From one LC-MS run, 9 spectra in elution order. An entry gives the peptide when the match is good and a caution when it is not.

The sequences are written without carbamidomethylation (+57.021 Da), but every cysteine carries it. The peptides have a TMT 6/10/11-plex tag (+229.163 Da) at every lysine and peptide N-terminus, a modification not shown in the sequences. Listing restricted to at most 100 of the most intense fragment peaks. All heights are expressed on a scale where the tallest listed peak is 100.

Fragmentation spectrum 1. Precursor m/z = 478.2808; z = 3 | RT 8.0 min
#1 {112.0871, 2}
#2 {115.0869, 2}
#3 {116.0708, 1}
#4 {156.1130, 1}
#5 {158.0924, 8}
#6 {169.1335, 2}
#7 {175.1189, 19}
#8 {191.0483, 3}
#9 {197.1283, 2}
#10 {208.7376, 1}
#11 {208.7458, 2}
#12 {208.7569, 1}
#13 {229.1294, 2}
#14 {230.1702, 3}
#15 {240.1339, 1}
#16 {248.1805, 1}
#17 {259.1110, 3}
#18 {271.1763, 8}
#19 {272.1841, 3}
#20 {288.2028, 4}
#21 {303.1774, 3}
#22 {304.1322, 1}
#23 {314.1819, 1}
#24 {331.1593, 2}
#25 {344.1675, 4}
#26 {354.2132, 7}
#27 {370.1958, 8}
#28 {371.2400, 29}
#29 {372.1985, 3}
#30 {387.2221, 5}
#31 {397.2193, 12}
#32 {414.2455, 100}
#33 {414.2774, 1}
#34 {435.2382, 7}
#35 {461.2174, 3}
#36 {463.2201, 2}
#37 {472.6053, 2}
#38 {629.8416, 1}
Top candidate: RKEEEQR - low
Measured neutral mass: 1431.821 Da
Assigned peaks:
- 175.1189: y1
- 158.0924: y1-NH3
- 230.1702: intact tag
- 303.1774: y2
- 112.0871: imm. R-NH3
- 472.6053: precursor-NH3+++

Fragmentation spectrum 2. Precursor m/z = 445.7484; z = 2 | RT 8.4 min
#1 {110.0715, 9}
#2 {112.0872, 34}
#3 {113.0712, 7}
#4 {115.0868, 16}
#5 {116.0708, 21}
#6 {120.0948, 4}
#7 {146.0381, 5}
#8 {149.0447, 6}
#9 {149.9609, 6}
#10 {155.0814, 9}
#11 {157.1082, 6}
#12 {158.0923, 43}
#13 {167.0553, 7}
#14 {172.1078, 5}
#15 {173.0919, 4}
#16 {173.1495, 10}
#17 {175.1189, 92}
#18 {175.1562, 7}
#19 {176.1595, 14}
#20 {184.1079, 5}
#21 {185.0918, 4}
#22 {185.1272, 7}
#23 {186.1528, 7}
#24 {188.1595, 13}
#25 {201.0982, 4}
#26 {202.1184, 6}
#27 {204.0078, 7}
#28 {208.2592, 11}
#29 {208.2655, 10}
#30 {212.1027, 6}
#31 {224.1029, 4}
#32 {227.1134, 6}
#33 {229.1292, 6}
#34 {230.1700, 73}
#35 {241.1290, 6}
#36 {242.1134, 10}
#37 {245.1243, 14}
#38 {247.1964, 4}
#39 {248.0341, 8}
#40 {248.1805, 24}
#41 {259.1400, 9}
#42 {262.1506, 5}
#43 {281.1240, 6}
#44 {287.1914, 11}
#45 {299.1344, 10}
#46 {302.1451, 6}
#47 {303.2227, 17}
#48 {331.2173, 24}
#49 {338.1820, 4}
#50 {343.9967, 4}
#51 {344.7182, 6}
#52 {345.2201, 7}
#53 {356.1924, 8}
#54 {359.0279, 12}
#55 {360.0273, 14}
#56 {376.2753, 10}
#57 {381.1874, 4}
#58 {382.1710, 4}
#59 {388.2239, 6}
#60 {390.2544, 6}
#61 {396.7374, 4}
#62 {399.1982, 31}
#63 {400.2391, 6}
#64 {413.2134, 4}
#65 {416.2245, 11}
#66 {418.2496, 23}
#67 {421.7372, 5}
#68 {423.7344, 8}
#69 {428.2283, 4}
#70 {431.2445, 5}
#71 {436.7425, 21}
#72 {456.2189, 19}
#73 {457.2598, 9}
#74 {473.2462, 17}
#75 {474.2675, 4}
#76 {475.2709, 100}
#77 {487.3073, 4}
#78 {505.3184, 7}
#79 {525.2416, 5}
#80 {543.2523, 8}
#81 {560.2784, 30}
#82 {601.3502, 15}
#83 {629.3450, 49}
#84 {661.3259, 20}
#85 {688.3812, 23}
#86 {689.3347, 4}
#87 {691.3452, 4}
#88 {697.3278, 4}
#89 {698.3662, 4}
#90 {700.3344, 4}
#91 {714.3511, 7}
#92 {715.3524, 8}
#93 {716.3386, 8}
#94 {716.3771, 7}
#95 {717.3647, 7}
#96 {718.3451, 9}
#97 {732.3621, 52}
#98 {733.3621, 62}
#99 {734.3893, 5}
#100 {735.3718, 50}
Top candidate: no peptide assigned
Measured neutral mass: 889.482 Da

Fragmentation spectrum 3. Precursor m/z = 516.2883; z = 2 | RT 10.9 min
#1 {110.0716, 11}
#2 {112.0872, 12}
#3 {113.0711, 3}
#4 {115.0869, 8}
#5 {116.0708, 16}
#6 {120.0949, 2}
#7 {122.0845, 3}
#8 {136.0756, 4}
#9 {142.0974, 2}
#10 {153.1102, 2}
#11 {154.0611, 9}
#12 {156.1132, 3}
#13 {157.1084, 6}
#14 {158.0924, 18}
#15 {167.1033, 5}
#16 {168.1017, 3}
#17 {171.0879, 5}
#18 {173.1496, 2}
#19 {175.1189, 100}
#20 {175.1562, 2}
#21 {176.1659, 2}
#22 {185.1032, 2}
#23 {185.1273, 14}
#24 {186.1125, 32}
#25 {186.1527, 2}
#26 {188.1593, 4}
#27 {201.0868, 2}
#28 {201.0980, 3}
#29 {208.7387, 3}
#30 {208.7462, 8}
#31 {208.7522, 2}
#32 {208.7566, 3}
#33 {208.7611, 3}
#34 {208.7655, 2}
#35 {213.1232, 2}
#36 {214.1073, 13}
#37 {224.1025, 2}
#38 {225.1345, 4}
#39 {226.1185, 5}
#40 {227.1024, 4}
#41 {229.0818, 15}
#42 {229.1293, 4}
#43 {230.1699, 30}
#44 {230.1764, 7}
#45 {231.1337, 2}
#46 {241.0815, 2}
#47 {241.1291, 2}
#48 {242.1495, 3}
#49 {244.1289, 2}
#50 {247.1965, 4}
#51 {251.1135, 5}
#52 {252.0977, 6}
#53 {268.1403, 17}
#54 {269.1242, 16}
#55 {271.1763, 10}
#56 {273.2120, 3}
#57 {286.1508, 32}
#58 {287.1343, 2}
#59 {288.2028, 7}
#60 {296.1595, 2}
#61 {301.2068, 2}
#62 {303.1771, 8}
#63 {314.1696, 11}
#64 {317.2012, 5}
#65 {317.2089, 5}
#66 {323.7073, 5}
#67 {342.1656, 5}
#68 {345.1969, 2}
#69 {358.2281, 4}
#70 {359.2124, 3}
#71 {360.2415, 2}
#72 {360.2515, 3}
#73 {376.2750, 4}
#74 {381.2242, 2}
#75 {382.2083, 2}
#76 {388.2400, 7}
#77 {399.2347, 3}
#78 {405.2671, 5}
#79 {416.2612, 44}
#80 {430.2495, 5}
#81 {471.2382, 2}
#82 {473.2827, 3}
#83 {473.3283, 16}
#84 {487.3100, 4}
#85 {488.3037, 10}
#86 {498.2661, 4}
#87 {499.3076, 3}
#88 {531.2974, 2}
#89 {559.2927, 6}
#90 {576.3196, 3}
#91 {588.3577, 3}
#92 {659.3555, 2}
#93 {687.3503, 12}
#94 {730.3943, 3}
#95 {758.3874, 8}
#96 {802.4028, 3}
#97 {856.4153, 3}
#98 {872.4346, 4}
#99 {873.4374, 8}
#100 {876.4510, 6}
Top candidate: AEEQAVR - low
Measured neutral mass: 1030.562 Da
Assigned peaks:
- 175.1189: y1
- 230.1699: intact tag
- 158.0924: y1-NH3
- 687.3503: b4
- 112.0872: imm. R-NH3
- 758.3874: b5
- 559.2927: b3
- 157.1084: y1-H2O
- 430.2495: b2
- 273.2120: a1
- 730.3943: a5
- 473.2827: y4
- 531.2974: a3
- 301.2068: b1
- 659.3555: a4

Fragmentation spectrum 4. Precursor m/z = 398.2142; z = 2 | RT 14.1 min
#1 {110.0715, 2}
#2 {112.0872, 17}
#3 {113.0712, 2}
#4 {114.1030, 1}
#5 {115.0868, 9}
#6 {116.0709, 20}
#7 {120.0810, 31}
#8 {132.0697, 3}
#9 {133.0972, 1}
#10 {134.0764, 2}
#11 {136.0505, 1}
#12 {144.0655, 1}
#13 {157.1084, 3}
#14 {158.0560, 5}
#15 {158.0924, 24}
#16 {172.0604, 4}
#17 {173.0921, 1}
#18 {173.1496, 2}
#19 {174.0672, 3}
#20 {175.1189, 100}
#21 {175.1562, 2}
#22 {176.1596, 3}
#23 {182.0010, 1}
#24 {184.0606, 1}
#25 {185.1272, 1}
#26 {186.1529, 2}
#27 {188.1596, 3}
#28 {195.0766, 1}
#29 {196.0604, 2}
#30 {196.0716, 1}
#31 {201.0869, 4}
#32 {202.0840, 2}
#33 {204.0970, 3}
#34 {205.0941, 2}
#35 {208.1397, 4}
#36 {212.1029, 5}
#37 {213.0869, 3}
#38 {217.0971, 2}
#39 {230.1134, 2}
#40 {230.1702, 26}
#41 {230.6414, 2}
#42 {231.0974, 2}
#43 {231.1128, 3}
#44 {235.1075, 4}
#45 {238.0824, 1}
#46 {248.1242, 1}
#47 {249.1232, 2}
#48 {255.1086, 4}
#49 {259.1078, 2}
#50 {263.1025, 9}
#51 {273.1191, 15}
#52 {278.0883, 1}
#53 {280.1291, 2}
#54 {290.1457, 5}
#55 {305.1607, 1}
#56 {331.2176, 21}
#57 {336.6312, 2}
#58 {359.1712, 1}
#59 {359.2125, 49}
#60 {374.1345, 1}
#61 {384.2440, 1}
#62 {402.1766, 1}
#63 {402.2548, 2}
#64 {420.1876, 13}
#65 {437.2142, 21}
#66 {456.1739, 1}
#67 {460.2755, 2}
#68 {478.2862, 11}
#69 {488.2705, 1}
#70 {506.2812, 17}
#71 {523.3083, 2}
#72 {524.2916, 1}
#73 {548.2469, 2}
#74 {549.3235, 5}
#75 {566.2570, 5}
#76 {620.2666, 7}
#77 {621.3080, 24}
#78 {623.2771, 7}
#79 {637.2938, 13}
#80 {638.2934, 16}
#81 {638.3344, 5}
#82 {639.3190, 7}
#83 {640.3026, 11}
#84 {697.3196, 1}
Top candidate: unidentified
Measured neutral mass: 794.414 Da

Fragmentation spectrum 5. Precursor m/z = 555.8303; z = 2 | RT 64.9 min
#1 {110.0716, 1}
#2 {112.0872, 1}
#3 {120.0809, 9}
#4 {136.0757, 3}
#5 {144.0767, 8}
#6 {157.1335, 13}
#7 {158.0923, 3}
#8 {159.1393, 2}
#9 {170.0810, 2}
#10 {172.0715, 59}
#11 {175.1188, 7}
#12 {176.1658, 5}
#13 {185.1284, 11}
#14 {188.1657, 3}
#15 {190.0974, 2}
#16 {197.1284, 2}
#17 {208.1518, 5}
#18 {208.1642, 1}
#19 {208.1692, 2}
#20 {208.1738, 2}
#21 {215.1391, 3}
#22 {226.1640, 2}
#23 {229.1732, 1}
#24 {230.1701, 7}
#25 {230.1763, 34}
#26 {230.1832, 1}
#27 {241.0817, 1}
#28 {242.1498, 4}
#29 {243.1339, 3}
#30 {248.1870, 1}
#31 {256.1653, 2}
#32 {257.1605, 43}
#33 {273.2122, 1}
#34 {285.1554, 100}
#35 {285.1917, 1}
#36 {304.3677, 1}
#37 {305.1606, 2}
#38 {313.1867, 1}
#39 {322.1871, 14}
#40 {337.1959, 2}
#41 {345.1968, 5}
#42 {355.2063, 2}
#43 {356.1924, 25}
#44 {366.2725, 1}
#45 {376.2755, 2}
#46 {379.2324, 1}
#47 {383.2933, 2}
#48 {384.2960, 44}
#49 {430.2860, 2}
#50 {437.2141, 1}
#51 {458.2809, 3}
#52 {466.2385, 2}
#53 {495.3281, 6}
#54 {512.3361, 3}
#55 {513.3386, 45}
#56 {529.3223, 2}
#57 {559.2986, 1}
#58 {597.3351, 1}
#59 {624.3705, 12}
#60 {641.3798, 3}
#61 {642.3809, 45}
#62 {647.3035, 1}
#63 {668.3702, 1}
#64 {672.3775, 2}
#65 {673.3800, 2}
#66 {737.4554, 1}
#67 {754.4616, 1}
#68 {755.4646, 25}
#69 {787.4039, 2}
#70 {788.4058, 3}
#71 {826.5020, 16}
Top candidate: no reliable match
Measured neutral mass: 1109.646 Da

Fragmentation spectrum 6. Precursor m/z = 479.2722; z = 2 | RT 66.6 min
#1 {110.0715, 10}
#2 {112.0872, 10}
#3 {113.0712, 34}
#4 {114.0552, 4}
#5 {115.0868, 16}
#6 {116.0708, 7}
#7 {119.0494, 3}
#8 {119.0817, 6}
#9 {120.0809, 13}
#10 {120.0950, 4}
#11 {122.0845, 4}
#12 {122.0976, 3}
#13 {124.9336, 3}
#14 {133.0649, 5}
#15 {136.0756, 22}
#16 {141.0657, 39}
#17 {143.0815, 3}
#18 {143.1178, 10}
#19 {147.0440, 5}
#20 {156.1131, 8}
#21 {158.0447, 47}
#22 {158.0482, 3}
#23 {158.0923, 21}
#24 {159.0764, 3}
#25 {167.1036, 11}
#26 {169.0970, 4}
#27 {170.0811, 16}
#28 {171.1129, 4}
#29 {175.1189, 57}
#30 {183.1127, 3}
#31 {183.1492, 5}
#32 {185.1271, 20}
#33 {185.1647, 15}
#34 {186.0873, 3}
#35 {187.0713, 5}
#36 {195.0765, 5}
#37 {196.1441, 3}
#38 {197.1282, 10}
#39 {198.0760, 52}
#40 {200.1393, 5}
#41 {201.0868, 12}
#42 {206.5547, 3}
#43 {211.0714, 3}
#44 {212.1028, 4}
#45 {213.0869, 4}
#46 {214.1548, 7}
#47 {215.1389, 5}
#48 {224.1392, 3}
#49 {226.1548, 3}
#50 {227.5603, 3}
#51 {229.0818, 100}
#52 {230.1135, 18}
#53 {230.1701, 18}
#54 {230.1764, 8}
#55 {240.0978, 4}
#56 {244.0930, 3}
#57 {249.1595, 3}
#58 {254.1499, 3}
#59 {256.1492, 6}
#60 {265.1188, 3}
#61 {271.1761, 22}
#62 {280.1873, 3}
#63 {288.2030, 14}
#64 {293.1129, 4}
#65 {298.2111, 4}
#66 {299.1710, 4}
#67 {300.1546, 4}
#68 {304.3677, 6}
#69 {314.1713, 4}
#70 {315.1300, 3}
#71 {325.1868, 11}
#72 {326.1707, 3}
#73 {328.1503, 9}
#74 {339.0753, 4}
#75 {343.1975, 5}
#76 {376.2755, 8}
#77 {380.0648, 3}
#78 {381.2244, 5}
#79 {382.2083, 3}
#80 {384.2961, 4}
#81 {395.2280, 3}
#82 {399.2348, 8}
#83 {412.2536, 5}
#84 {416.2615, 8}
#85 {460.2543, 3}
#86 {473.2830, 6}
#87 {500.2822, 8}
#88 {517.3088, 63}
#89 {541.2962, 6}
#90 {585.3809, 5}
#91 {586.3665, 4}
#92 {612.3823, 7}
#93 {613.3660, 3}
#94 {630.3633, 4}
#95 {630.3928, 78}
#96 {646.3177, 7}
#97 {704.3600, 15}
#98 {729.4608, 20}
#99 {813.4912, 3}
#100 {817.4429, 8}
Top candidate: no reliable match
Measured neutral mass: 956.530 Da

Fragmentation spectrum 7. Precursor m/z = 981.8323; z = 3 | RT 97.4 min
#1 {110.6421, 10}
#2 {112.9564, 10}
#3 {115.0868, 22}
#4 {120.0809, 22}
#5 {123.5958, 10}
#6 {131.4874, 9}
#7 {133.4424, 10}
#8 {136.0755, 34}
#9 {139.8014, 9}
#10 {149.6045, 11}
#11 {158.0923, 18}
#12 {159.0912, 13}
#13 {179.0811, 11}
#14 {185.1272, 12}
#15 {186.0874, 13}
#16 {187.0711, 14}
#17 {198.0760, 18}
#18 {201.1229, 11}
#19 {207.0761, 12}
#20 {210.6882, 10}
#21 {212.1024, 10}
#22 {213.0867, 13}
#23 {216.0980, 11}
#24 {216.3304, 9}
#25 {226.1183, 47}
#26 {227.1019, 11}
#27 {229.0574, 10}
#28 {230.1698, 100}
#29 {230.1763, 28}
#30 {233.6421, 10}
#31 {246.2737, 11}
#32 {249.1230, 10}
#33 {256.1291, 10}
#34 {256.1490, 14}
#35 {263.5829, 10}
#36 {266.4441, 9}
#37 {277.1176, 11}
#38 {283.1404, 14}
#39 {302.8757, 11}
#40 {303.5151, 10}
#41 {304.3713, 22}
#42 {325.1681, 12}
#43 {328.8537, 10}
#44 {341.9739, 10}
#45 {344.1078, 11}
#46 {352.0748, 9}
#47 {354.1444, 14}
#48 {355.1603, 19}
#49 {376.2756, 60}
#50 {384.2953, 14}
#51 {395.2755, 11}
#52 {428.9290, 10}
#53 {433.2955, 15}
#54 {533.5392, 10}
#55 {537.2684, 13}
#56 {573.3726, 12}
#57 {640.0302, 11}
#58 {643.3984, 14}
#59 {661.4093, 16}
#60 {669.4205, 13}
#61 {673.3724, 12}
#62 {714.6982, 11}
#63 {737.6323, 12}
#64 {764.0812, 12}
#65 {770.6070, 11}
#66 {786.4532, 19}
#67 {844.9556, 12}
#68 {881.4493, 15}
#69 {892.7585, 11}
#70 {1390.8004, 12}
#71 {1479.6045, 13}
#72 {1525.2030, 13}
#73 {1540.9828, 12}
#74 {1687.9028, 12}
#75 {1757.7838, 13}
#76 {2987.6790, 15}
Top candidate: not identified
Measured neutral mass: 2942.475 Da

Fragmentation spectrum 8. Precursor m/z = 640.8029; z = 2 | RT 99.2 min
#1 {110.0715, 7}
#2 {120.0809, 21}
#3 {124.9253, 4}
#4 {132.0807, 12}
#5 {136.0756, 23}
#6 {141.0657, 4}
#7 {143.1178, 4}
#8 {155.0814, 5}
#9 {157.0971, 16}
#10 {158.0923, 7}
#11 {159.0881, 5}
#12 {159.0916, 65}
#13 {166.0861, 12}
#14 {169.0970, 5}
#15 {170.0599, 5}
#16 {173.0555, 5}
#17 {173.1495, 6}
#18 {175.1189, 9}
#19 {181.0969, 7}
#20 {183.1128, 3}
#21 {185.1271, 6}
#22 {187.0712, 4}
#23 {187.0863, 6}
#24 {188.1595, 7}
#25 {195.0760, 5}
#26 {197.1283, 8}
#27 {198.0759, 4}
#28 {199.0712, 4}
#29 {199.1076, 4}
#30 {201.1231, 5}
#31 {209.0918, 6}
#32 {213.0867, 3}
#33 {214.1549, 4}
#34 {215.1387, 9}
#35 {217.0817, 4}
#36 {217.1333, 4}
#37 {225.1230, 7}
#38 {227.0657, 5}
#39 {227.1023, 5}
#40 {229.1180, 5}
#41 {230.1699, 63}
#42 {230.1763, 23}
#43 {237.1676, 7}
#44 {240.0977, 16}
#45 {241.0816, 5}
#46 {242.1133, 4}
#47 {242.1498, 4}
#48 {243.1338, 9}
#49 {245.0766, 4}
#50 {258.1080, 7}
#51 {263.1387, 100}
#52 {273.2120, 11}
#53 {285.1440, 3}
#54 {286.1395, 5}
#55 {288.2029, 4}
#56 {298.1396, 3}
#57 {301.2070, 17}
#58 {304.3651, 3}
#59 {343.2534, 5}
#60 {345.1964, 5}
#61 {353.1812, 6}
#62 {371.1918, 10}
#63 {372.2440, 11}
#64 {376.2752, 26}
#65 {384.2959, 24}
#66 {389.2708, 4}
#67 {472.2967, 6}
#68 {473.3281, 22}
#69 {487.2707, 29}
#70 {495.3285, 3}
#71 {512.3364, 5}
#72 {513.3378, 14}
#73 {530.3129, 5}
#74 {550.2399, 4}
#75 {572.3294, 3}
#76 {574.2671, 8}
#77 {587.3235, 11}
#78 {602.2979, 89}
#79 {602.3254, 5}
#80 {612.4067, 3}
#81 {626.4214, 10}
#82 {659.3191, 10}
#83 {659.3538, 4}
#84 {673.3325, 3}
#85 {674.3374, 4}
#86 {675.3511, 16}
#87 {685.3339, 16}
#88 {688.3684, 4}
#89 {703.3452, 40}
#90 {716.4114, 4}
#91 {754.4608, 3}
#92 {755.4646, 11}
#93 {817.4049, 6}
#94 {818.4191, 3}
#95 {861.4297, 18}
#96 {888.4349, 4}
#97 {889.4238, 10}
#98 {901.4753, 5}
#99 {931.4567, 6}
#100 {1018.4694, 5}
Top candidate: unassigned
Measured neutral mass: 1279.591 Da

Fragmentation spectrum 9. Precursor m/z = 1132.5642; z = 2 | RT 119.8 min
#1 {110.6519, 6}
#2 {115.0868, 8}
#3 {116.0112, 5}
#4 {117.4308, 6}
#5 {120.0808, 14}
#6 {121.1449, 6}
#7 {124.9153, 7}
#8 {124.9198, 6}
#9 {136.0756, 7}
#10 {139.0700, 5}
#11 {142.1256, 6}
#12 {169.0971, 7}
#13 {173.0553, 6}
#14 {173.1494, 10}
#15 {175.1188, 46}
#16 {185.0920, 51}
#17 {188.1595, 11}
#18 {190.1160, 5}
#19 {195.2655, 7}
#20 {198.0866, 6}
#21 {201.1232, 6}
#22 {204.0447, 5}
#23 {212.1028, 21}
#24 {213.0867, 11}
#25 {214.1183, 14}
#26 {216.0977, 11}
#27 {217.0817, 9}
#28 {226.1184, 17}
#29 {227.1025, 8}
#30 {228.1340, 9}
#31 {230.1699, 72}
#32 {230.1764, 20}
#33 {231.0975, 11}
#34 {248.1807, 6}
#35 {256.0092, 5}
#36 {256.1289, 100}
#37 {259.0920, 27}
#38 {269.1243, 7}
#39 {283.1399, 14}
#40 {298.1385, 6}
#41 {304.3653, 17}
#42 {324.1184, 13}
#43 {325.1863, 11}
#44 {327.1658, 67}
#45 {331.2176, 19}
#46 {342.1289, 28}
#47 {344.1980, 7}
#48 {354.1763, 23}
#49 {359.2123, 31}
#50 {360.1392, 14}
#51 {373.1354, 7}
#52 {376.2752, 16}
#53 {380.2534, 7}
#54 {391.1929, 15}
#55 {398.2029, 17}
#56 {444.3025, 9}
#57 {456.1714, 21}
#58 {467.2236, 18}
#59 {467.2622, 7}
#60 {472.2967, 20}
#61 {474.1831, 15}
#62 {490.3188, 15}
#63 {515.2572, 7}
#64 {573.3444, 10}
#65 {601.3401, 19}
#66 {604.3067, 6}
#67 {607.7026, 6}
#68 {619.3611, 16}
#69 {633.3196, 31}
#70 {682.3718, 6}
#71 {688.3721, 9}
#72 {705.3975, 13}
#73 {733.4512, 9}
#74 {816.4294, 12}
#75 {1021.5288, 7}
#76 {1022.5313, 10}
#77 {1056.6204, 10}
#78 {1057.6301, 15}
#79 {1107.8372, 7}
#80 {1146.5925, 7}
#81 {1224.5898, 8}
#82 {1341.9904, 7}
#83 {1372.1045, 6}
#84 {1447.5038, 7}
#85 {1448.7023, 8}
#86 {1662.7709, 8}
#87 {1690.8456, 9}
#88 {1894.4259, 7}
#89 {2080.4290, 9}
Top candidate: not identified
Measured neutral mass: 2263.114 Da

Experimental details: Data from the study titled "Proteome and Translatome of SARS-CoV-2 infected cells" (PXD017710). Sampled organism(s): Homo sapiens. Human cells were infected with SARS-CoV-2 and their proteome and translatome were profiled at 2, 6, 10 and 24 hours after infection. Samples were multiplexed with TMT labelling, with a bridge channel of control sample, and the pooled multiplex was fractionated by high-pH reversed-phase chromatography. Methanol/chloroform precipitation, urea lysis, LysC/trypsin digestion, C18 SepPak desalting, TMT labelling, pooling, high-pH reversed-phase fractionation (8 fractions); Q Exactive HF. Experimental condition: run type: fraction series; material: cells; fraction: 1. Enzyme used for proteolysis: trypsin. How were the spectra acquired? On Q Exactive HF, using HCD.